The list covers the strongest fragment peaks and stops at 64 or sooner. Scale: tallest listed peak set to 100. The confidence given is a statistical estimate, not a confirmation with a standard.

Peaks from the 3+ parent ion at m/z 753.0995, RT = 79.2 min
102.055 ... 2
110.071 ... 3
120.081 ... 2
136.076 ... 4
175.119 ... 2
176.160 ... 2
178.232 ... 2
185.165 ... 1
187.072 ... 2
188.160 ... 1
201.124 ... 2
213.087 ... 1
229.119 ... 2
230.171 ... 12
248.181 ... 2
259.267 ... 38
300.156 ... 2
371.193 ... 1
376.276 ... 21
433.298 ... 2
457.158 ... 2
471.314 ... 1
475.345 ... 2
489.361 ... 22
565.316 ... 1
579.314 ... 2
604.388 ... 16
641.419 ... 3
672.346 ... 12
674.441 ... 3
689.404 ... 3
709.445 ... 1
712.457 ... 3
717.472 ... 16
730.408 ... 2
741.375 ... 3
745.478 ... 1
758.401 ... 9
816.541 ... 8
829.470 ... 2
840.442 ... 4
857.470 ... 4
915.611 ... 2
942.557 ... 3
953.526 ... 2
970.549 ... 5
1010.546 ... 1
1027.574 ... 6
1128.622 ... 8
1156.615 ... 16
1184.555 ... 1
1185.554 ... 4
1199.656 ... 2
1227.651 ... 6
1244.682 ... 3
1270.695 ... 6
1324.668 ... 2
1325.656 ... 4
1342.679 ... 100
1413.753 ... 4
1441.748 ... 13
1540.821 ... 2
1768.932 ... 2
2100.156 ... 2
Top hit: [TMT6plex]-NREEVLGEADVVLDIK[TMT6plex] (confident)
Elemental formula: C93[13C]8H171N23[15N]2O32
Error: +1.6 ppm
Share of listed intensity explained: 74%
Backbone bonds with an ion: 12 of 15
Protein: Probable N-acetyl-alpha-D-glucosaminyl L-malate deacetylase 2 (bshB2, O31857)
Location: 155-170
Neutral mass: 2256.277 Da
Order taken from the database: N1-E4
What each peak is: b10 (1342.68), y2 (489.36), y1 (376.28), b8 (1156.62), y4 (717.47), y3 (604.39), b11 (1441.75), intact tag (230.17), b4 (758.40), y5 (816.54), a8 (1128.62), b7 (1027.57), b9 (1227.65), b6 (970.55), b5-17 (840.44), b5 (857.47), a11 (1413.75), b10-17 (1325.66), a6 (942.56), b4-17 (741.38), a4 (730.41), b12 (1540.82), a9 (1199.66), a5 (829.47), b6-17 (953.53), b14 (1768.93), int(EV) (229.12), y6 (915.61), int(EV-28) (201.12), b10-18 (1324.67), int(LGE) (300.16), int(GE) (187.07), immonium E (102.06), b4-17(2+) (371.19), b7-17 (1010.55)

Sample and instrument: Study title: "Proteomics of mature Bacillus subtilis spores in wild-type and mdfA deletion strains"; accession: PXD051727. This one is from Bacillus subtilis PY79. The sample: strain: PY79; material: mature spores; extract: high pH reversed-phase peptide fraction; fraction: 2. Proteolytic enzyme: trypsin. Acquired on Orbitrap Fusion.